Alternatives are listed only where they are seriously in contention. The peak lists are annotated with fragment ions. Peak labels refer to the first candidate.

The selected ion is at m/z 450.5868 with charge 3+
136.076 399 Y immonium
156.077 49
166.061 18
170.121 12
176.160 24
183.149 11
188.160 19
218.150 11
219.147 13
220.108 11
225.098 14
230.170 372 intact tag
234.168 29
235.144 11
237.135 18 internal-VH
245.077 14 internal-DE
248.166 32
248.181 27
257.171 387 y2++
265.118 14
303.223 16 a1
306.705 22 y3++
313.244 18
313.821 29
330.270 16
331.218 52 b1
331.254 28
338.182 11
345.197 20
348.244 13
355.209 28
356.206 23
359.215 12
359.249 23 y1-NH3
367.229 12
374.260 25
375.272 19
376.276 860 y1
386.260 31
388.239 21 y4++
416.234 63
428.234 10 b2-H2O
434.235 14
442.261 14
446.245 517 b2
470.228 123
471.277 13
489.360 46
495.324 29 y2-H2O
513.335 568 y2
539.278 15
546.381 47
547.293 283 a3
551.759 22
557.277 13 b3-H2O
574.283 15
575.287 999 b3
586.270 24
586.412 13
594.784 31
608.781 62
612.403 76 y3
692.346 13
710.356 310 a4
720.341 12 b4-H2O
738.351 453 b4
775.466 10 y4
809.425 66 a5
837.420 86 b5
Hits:
1. [TMT6plex]-TDEYVHK[TMT6plex]: 99%
Modifications: a TMT 6/10/11-plex tag on the N-terminus and a TMT 6/10/11-plex tag on K7
Monoisotopic mass: 1348.7393 Da
Mass error: -0.5 ppm
Source protein: Zinc finger TRAF-type-containing protein 1 homolog (CG32486, Q9VZV5)
Species: Drosophila melanogaster
Order taken from the database: none

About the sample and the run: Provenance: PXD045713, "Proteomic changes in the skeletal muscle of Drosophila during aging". Taxonomy: Drosophila melanogaster. Sample conditions: run type: fraction series; strain: w1118; material: thorax (skeletal muscle), male; mixed conditions: age 1 week and 8 weeks; fraction: 7. Cleaved with trypsin. Instrument: Orbitrap Fusion, HCD.